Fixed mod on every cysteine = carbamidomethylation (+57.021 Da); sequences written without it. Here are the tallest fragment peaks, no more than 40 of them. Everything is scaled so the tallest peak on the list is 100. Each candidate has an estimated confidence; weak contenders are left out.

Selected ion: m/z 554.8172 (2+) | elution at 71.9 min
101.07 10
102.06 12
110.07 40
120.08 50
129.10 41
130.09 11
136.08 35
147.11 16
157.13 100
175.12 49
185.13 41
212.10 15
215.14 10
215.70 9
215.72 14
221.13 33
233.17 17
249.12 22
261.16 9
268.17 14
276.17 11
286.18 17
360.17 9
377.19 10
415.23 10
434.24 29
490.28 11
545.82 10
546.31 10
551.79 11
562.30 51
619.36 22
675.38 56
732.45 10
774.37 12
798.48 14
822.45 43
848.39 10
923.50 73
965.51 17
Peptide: AITFLQSATR picked at isotope +1
Certainty: highly likely
Modifications: none | Elemental formula: C49H82N14O15 | Bond coverage: 7 of 9 | Residues whose order the peaks leave open: A1-I2, S7-A8
Ion assignments:
mz,ion
101.07,imm Q
120.08,imm F
157.13,a(2)
175.12,y(1)
185.13,b(2)
215.14,internal-IT
221.13,internal-TF-28
233.17,internal-FL-28
249.12,internal-TF
261.16,internal-FL
268.17,b(3)-18
276.17,y(2)
286.18,b(3)
415.23,b(4)-18
434.24,y(4)
562.30,y(5)
675.38,y(6)
822.45,y(7)
923.50,y(8)

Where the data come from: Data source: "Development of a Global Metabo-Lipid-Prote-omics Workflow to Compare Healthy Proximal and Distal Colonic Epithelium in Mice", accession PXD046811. The biological source of the sample is Mus musculus. Sample conditions: genotype: wild type; health: healthy. Protease for the digest: trypsin. Instrument: Q Exactive HF-X, HCD.